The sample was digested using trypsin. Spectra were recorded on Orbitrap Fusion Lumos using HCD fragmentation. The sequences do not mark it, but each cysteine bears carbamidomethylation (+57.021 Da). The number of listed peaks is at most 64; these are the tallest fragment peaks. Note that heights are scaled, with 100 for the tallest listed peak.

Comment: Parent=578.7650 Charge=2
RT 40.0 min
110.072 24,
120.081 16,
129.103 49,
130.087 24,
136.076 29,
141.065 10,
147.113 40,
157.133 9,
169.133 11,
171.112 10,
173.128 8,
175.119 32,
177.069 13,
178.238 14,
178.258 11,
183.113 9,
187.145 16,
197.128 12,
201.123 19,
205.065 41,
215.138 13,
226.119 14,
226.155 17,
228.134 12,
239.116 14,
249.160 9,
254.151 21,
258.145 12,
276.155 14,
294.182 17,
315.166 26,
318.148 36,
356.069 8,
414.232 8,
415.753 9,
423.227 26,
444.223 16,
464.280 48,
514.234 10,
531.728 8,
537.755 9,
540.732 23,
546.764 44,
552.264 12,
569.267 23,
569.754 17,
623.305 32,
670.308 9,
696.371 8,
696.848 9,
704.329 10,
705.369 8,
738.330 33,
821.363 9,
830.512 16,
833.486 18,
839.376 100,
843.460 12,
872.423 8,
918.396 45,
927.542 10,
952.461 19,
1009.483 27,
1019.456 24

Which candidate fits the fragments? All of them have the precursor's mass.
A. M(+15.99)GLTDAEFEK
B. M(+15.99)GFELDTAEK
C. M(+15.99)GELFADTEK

Chosen: A (M(+15.99)GLTDAEFEK).

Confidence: 99%
Ion assignments: 839.376 y7 | 129.103 y1-H2O | 546.764 p-CH4SO++ | 205.065 b2 | 147.113 y1 | 318.148 b3 | 738.330 y6 | 623.305 y5 | 1009.483 y9 | 423.227 y3 | 130.087 y1-NH3 | 254.151 b3-CH4SO | 952.461 y8 | 569.754 p-H2O++ | 120.081 Imm-F | 276.155 y2 | 177.069 a2 | 258.145 y2-H2O | 552.264 y4 | 141.065 b2-CH4SO | 670.308 b7-CH4SO | 821.363 y7-H2O